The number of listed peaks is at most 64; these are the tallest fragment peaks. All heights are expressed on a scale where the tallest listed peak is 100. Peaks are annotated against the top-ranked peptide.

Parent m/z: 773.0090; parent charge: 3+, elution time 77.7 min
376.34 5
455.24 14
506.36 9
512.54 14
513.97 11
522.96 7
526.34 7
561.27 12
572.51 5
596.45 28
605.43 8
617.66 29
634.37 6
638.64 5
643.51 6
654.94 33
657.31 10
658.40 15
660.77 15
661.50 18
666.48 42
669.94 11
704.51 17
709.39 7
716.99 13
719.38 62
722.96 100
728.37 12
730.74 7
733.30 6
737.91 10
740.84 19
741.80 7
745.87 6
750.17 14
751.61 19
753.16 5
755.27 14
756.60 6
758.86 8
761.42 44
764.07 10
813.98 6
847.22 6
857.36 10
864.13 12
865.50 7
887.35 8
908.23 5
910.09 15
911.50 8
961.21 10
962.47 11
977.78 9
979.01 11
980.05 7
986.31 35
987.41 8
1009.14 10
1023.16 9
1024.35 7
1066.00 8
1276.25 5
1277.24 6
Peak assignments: 506.36 is y4 | 750.17 is y6 +N[Deamidated]E | 910.09 is y7 +C[Carbamidomethyl] | 1009.14 is y8 +V | 908.23 is y15(2+) | 605.43 is b9(2+) | 654.94 is b10(2+) +V | 704.51 is b11(2+) +V | 986.31 is b15(2+) | 733.30 is y6-17 | 669.94 is y11-18(2+) | 596.45 is b9-18(2+)
First choice: [TMT6plex]-SADEPMTTFVVC[Carbamidomethyl]N[Deamidated]EC[Carbamidomethyl]GNR
P(correct): 0.55
Other possibilities: [TMT6plex]-SADEPMTTFVVC[Carbamidomethyl]NEC[Carbamidomethyl]GN[Deamidated]R (prob. 0.05)

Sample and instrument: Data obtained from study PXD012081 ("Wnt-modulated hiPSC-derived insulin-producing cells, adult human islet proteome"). The sample derives from Homo sapiens. Sample details: run type: fraction series; material: hiPSC-derived pancreatic endocrine cells and adult pancreatic islets (mixed in TMT pool); extract: basic pH reversed-phase peptide fraction. Proteolytic enzyme: trypsin. Run on Orbitrap Fusion, fragmented with CID. The fragment scans are low resolution (about ±0.5 m/z).